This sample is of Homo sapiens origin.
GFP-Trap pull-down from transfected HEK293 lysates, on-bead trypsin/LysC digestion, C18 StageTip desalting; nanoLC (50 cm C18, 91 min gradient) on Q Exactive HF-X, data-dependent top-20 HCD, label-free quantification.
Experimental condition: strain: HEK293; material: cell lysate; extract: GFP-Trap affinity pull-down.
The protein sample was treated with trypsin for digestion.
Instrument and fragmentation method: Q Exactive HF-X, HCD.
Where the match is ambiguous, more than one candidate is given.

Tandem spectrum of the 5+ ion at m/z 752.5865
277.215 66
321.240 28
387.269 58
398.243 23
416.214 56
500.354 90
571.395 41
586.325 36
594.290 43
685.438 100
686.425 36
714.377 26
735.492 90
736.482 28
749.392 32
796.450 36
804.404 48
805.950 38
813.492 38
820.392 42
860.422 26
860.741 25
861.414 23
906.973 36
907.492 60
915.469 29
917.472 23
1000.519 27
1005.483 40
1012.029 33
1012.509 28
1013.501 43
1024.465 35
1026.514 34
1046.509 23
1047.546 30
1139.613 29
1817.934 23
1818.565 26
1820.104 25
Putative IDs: {"HLVDEPQNLIKQNCDQFEKLGEYGFQNALIVR": 0.90}
Mods: none; Bonds covered: 8 of 31; From protein: Albumin (ALB, P02769); Observed mass: 3757.896 Da
Fragment ions: 685.44 = y6, 500.35 = y4, 387.27 = y3, 594.29 = b5, 571.40 = y5, 813.49 = y7, 860.42 = b22+++, 1046.51 = b9